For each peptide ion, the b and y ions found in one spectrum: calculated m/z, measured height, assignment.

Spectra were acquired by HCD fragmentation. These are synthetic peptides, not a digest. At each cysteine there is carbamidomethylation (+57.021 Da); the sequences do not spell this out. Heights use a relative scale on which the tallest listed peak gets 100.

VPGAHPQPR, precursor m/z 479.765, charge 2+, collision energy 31
175.119 6 y1
197.128 4 b2
249.145 1 y4++
254.150 2 b3
272.172 6 y2
317.675 7 y5++
325.187 6 b4
353.193 5 y6++
381.704 11 y7++
400.230 1 y3
430.230 100 y8++
497.283 27 y4
634.342 11 y5
687.357 2 b7
705.379 2 y6
762.401 17 y7
859.453 11 y8

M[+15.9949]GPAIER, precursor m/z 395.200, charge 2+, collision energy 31
175.119 79 y1
205.064 29 b2
293.171 64 y5++
302.117 3 b3
304.162 93 y2
321.682 6 y6++
417.246 100 y3
488.283 30 y4
585.336 76 y5
615.281 3 b6
642.357 43 y6

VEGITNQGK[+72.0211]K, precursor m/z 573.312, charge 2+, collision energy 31
147.113 20 y1
229.118 70 b2
286.140 60 b3
323.680 1 y5++
347.229 15 y2
374.203 4 y6++
399.224 4 b4
404.250 22 y3
430.745 3 y7++
459.256 2 y8++
500.271 3 b5
523.777 3 y9++
532.309 12 y4
614.314 1 b6
646.352 20 y5
742.373 1 b7
747.400 81 y6
799.394 1 b8
860.484 7 y7
917.505 100 y8
999.511 1 b9
1046.548 18 y9

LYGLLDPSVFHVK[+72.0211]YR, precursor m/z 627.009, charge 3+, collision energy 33
175.119 15 y1
277.155 23 b2
334.176 38 b3
338.182 4 y2
387.716 5 y5++
461.251 5 y6++
510.785 4 y7++
538.298 18 y3
554.301 7 y8++
602.827 100 y9++
637.367 25 y4
660.341 14 y10++
716.883 6 y11++
774.426 40 y5
801.936 8 y13++
921.494 52 y6
1020.562 10 y7
1107.595 17 y8
1204.647 61 y9
1319.674 16 y10
1432.758 3 y11

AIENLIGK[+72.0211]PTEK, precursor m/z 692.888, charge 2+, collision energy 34
147.113 23 y1
185.128 31 b2
276.155 5 y2
314.171 5 b3
428.214 17 b4
474.256 100 y4
541.298 22 b5
674.372 14 y5
731.393 93 y6
844.477 68 y7
957.562 16 y8
1071.604 12 y9
1200.647 11 y10

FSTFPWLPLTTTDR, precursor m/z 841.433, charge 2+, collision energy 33
175.119 21 y1
235.108 5 b2
290.146 2 y2
336.155 3 b3
391.194 2 y3
483.224 2 b4
492.241 1 y4
593.289 3 y5
600.325 2 y10++
706.373 2 y6
803.426 90 y7
916.510 19 y8
1102.589 19 y9
1199.642 100 y10
1346.710 7 y11
1447.758 3 y12

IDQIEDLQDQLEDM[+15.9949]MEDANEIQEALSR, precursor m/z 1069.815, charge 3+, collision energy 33
175.119 30 y1
229.118 43 b2
262.151 37 y2
357.177 100 b3
375.235 39 y3
446.272 47 y4
575.315 38 y5
703.373 51 y6
714.330 19 b6
816.457 75 y7
827.415 19 b7
945.500 31 y8
1059.543 71 y9
1070.500 62 b9
1130.580 64 y10
1245.607 53 y11
1374.650 33 y12

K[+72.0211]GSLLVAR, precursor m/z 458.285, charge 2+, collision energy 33
175.119 76 y1
246.156 20 y2
258.145 19 b2
345.177 3 b3
345.224 43 y3
371.229 9 b7++
458.261 33 b4
458.309 100 y4
571.345 14 b5
571.393 46 y5
658.425 8 y6

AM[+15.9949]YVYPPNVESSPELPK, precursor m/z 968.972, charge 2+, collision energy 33
147.113 18 y1
219.080 54 b2
244.166 25 y2
382.143 72 b3
481.212 22 b4
583.345 15 y5
647.338 31 y12++
670.377 6 y6
757.409 6 y7
886.452 8 y8
952.423 55 b8
1051.492 11 b9
1196.616 19 y11
1293.668 100 y12
1456.732 36 y13

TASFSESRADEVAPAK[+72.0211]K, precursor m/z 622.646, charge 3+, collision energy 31
147.113 2 y1
173.092 5 b2
258.163 1 y4++
260.124 1 b3
293.682 1 y5++
343.216 1 y6++
347.229 1 y2
418.266 1 y3
494.225 1 b5
515.319 4 y4
586.356 1 y5
591.257 1 b11++
622.336 100 y11++
676.310 1 b13++
685.424 1 y6
686.857 1 y12++
710.299 1 b7
730.373 3 y13++
803.907 1 y14++
814.467 1 y7
847.423 5 y15++
866.400 1 b8
882.942 1 y16++
1181.507 1 b11
1280.575 1 b12
1459.739 1 y13

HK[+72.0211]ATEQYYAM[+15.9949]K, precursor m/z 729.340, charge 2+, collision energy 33
147.113 27 y1
294.148 38 y2
338.182 100 b2
365.185 28 y3
384.188 11 b6++
409.219 12 b3
465.719 9 b7++
528.249 16 y4
639.310 15 b5
767.368 46 b6
930.432 61 b7
1093.495 20 b8
1120.498 37 y9
1164.532 25 b9
1320.614 17 y10